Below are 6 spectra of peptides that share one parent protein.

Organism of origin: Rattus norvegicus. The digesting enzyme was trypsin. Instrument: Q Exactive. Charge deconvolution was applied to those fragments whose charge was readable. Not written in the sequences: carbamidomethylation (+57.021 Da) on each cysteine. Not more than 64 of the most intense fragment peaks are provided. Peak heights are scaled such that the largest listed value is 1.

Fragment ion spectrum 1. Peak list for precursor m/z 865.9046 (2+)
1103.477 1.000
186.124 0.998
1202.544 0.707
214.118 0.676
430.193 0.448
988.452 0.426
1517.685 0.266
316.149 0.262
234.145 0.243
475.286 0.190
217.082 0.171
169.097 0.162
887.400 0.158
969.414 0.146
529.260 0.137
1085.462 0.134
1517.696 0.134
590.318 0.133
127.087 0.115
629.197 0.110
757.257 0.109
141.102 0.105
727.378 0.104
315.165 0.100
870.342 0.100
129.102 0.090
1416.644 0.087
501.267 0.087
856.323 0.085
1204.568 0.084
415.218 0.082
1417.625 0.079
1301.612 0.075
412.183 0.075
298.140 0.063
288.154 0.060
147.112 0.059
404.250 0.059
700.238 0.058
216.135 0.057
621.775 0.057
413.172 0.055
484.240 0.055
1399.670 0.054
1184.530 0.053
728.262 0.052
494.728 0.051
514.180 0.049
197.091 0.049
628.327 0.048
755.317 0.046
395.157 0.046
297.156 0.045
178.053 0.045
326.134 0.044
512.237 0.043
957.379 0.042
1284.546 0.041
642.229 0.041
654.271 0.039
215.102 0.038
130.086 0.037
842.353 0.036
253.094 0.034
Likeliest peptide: NVTDVVN[Deamidated]TCHDAGISK
Posterior probability: 99%
Fragment annotation:
y1: 147.112
y2: 234.145
y4: 404.250
y5: 475.286
y6: 590.318
y7: 727.378
y8: 887.400
y9: 988.452
y9^2: 494.728
y10: 1103.477
y11: 1202.544
y12: 1301.612
y13: 1416.644
y14: 1517.685
b2: 214.118
b3: 315.165
b4: 430.193
b5: 529.260
b6: 628.327
y1-18: 129.102
y1-17: 130.086
y2-18: 216.135
y10-18: 1085.462
y11-18: 1184.530
b2-17: 197.091
b3-18: 297.156
b3-17: 298.140
b4-18: 412.183
b5-17: 512.237
a2: 186.124
a5: 501.267
int DV: 215.102
int TD: 217.082
int HD: 253.094
int VTD: 316.149
int VTDV: 415.218

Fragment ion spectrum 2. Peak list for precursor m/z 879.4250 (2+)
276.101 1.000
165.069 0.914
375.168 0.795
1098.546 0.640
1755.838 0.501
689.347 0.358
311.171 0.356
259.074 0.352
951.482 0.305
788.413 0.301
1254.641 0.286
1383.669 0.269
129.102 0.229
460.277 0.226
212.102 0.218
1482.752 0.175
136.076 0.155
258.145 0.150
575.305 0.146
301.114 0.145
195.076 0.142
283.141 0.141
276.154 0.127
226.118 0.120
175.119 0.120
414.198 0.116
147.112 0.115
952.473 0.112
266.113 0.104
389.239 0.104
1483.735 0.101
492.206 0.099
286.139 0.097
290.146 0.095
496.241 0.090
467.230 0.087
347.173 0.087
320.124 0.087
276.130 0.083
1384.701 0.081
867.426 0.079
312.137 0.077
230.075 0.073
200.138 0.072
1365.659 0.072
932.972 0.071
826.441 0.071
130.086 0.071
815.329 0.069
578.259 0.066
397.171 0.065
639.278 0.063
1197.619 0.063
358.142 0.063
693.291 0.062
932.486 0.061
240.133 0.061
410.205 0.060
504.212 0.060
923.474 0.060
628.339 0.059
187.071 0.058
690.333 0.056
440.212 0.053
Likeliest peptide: M[Oxidation]QVEGVFYVNDALEK
Posterior probability: 99%
Fragment annotation:
y1: 147.112
y2: 276.154
y3: 389.239
y4: 460.277
y5: 575.305
y6: 689.347
y7: 788.413
y8: 951.482
y9: 1098.546
y10: 1197.619
y11: 1254.641
y12: 1383.669
y13: 1482.752
b2: 276.101
b3: 375.168
b4: 504.212
y1-18: 129.102
y1-17: 130.086
y2-18: 258.145
y8-18^2: 467.230
y12-18: 1365.659
b2-64: 212.102
b2-17: 259.074
b3-64: 311.171
b3-17: 358.142
b4-64: 440.212
a3: 347.173
int EG: 187.071
int ND: 230.075
int VEG: 286.139
int NDA: 301.114
int VFY: 410.205
int QVEG: 414.198
int YVND: 492.206
Imm-Y: 136.076

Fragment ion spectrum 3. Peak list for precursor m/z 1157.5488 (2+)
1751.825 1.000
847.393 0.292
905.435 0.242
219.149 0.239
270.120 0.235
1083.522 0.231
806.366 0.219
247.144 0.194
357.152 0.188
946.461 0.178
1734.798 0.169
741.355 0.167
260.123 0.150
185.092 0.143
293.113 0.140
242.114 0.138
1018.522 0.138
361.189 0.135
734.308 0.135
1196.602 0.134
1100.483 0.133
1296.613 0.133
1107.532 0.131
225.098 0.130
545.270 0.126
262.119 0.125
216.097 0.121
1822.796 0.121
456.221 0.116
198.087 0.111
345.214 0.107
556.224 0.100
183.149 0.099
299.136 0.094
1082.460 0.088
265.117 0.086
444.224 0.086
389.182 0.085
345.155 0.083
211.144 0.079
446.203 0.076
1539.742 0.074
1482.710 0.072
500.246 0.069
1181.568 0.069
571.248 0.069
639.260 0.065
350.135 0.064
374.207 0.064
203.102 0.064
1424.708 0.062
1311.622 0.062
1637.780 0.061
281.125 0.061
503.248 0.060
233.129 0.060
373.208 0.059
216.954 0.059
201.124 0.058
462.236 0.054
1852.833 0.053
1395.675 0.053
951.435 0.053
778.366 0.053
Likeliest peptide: VFNTTPDDLDLHVIYDVSHN
Posterior probability: 99%
Fragment annotation:
y2: 270.120
y3: 357.152
y4: 456.221
y5: 571.248
y6: 734.308
y7: 847.393
y8: 946.461
y9: 1083.522
y10: 1196.602
y11: 1311.622
y12: 1424.708
y13: 1539.742
y15: 1751.825
b2: 247.144
b3: 361.189
b4: 462.236
y15-17: 1734.798
b4-18: 444.224
b5-18: 545.270
b10-18: 1100.483
a2: 219.149
int TT-18: 185.092
int NT-18: 198.087
int TT: 203.102
int NT: 216.097
int SH: 225.098
int FN: 262.119
int PDDLD: 556.224

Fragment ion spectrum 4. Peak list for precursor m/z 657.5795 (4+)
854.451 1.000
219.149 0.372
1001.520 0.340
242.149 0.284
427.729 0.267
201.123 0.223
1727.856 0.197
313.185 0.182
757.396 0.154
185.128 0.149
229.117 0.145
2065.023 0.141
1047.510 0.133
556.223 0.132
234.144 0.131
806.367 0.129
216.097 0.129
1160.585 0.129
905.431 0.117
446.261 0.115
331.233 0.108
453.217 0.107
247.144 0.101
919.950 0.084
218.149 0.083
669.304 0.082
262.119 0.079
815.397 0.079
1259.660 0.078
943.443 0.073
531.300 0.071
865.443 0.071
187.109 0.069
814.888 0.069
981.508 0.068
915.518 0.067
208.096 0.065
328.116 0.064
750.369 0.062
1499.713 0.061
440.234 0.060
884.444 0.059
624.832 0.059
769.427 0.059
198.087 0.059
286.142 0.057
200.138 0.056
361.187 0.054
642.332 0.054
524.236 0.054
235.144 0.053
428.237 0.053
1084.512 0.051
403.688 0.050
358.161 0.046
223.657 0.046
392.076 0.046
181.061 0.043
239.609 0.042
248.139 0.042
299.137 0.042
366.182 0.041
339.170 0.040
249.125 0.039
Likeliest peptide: VFNTTPDDLDLHVIYDVSHN[Deamidated]IAK
Posterior probability: 98%
Fragment annotation:
y2: 218.149
y3: 331.233
y4: 446.261
y7: 769.427
y8: 884.444
y9: 1047.510
y10: 1160.585
y11: 1259.660
y18: 2065.023
b2: 247.144
b3: 361.187
y2-18: 200.138
y2-17: 201.123
b6-18: 642.332
a2: 219.149
int PDD: 328.116
int PDDLD: 556.223
int PDDLDL: 669.304

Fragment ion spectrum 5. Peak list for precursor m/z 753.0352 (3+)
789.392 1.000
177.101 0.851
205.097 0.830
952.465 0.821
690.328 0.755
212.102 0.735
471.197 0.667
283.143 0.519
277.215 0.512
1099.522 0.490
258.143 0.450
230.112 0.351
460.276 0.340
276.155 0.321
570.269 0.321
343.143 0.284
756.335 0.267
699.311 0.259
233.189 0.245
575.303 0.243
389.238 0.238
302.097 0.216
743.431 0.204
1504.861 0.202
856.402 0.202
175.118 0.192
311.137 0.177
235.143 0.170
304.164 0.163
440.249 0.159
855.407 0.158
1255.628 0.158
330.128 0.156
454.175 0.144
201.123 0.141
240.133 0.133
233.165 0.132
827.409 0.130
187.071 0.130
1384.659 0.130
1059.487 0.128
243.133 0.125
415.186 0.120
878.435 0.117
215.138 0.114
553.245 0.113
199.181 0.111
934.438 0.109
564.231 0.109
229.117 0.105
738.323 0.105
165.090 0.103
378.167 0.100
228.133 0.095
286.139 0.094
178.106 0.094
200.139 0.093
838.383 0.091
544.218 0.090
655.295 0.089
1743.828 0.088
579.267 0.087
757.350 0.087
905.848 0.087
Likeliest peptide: GFVPNMQVEGVFYVN[Deamidated]DALEK
Posterior probability: 99%
Fragment annotation:
y2: 276.155
y3: 389.238
y4: 460.276
y5: 575.303
y6: 690.328
y7: 789.392
y8: 952.465
y9: 1099.522
y11: 1255.628
y12: 1384.659
b2: 205.097
b3: 304.164
b10: 1059.487
y2-18: 258.143
y8-18: 934.438
b8-18: 855.407
b8-17: 856.402
a2: 177.101
int EG: 187.071
int QV-28: 200.139
int VE-28: 201.123
int PN: 212.102
int LE-28: 215.138
int QV: 228.133
int VE: 229.117
int LE: 243.133
int FY-28: 283.143
int VEG: 286.139
int N[Deamidated]DA: 302.097
int FY: 311.137
int VN[Deamidated]D: 330.128
int PNM: 343.143
int YVN[Deamidated]: 378.167
int PNMQ: 471.197
int PNMQV: 570.269
int PNMQVE: 699.311
a2 isotope: 178.106

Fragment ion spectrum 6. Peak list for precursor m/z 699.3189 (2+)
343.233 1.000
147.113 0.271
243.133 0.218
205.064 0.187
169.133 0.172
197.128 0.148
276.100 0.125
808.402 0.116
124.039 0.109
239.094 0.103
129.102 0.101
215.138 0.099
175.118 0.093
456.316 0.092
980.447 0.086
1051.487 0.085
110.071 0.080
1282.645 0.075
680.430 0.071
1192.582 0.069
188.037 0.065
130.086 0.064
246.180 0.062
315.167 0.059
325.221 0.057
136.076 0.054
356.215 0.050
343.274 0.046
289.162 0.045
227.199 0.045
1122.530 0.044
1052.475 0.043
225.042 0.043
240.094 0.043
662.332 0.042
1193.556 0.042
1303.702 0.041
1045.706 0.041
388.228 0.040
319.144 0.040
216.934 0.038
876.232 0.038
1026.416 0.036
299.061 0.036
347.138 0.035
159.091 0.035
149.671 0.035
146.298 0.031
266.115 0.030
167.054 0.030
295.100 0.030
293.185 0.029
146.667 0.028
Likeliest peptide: GM[Oxidation]AAAGN[Deamidated]YAWVNR
Posterior probability: 98%
Fragment annotation:
y1: 175.118
y2: 289.162
y3: 388.228
y6: 808.402
y8: 980.447
y9: 1051.487
y10: 1122.530
y11: 1193.556
b2: 205.064
b3: 276.100
b4: 347.138
a4: 319.144
Imm-Y: 136.076
Imm-W: 159.091

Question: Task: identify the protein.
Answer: RNA-splicing ligase RtcB homolog (Rtcb, Q6AYT3).

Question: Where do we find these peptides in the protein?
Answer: GFVPNMQVEGVFYVNDALEK (25-44), MQVEGVFYVNDALEK (30-44), GMAAAGNYAWVNR (309-321), VFNTTPDDLDLHVIYDVSHN (335-354), VFNTTPDDLDLHVIYDVSHNIAK (335-357), NVTDVVNTCHDAGISK (477-492).

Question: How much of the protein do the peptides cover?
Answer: Of the 505 residues in the protein, the peptides cover 72, or 14%.